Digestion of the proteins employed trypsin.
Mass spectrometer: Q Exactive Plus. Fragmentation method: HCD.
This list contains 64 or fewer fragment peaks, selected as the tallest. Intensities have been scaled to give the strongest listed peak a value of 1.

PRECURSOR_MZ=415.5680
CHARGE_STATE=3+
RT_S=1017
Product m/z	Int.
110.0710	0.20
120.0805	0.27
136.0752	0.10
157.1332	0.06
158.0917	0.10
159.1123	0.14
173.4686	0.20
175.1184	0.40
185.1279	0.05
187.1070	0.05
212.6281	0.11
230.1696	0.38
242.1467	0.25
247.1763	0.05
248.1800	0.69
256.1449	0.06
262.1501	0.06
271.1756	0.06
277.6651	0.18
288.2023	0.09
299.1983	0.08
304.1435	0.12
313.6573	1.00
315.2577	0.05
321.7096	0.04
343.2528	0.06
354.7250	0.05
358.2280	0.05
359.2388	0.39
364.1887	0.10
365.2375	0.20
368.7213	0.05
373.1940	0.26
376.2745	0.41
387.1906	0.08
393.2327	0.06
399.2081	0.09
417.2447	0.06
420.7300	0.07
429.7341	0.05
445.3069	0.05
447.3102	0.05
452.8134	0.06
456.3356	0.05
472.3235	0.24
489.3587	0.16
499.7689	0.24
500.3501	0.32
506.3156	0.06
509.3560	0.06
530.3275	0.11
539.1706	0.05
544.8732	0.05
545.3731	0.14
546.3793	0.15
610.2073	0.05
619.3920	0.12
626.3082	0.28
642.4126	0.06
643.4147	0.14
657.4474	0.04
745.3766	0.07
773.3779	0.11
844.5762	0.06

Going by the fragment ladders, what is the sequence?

The neutral mass calculated from the precursor m/z 415.5680 and charge 3+ is 1243.682 Da.

The y ladder begins at 19.018 (water plus a proton) and is read from the C-terminus:
y1 175.1184: +156.1006 = R
y2 288.2023: +113.0839 = L/I
y3 359.2388: +71.0365 = A
y4 472.3235: +113.0847 = L/I
y5 619.3920: +147.0685 = F
How far from the last y ion to MH+? 625.30 = unidentified residues

Starting from a proton (1.007), the b series reads from the N-terminus:
b(n) 626.3082: +625.3009 = unidentified residues
b(n) 773.3779: +147.0697 = F

Reading, N- to C-terminus: (625.3009 Da)FLALR (unresolved stretches are given as masses). I and L are not distinguished.

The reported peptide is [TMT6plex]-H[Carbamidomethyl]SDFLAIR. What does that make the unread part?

The gap of 625.3009 is [TMT6plex]-H[Carbamidomethyl]SD, calculated 625.302.
Calculated mass 1243.688 Da; observed 1243.682 Da.

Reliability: 90%
Interpreted peaks: 110.07 imm(H); 120.08 imm(F); 158.09 y(1)-NH3+; 175.12 y(1)+; 212.63 b(1)++; 230.17 whole tag; 256.14 b(2)++; 271.18 y(2)-NH3+; 288.20 y(2)+; 313.66 b(3)++; 359.24 y(3)+; 387.19 b(4)++; 472.32 y(4)+; 619.39 y(5)+; 626.31 b(3)+; 745.38 a(4)+; 773.38 b(4)+